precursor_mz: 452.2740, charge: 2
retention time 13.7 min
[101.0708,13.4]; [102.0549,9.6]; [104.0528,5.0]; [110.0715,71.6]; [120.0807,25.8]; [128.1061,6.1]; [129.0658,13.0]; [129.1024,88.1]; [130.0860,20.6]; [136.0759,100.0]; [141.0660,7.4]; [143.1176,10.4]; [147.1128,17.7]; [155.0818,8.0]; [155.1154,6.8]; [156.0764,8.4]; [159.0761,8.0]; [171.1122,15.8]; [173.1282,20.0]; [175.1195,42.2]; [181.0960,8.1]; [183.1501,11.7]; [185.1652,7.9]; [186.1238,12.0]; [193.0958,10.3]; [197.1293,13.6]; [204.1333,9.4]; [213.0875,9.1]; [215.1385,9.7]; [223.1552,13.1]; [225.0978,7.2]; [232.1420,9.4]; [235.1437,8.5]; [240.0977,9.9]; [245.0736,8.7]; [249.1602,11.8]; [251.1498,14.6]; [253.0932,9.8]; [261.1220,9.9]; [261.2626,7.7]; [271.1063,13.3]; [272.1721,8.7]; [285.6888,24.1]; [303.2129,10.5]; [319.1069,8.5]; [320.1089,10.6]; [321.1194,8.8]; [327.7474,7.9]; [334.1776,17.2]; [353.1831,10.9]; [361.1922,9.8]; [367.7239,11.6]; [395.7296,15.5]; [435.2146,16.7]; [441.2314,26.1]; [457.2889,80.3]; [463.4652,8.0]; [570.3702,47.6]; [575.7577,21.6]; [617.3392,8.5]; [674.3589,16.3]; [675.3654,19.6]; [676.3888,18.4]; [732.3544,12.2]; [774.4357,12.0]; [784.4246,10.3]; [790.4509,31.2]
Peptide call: LGYIGKPR
How sure: 0.98
Modifications: none
Formula: C42H70N12O10
Monoisotopic mass: 902.5338 Da
Precursor error: -0.4 ppm
Matched intensity: 33%
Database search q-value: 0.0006
Species: Vibrio cholerae
Measured neutral mass: 902.533 Da
Residues whose order the peaks leave open: G5-K6
Peak identities:
* 136.08 = imm(Y)
* 143.12 = a2
* 171.11 = b2
* 175.12 = y1
* 272.17 = y2
* 285.69 = y5^2+
* 334.18 = b3
* 395.73 = y7^2+
* 457.29 = y4
* 570.37 = y5
* 790.45 = y7

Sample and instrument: The biological source of the sample is Vibrio cholerae O1 biovar El Tor str. N16961. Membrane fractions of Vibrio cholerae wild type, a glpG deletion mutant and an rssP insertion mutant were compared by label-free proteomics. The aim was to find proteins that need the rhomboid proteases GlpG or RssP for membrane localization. Recorded for this sample: strain: N16961; material: membrane fraction; fraction: gel band 10. Digested with trypsin. Run on Orbitrap Fusion Lumos.